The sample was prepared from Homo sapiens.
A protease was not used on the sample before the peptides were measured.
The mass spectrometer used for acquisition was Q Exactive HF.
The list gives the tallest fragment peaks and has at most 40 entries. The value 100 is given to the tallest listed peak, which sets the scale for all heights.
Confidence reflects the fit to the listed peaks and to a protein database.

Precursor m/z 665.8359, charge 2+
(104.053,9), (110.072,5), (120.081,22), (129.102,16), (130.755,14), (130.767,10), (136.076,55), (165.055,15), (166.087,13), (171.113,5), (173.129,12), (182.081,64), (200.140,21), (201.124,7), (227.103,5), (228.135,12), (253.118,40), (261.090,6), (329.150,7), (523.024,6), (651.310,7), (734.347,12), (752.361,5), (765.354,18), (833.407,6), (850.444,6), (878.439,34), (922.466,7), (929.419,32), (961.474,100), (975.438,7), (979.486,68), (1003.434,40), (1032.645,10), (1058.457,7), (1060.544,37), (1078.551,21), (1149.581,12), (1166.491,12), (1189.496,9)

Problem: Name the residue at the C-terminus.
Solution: Tyrosine, symbol Y.

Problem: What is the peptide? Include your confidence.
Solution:
1. NLDAVHDITVAY (99%)

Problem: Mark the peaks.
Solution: {"b_9-H2O+": 961.47, "b_9+": 979.49, "y_1+": 182.08, "Imm-Y": 136.08, "y_2+": 253.12, "b_10-H2O+": 1060.54, "b_8+": 878.44, "a_2+": 200.14, "b_10+": 1078.55, "b_7+": 765.35, "internal TV-CO": 173.13, "b_11+": 1149.58, "b_2+": 228.14, "internal TV": 201.12, "a_8+": 850.44, "Imm-H": 110.07, "internal AV": 171.11}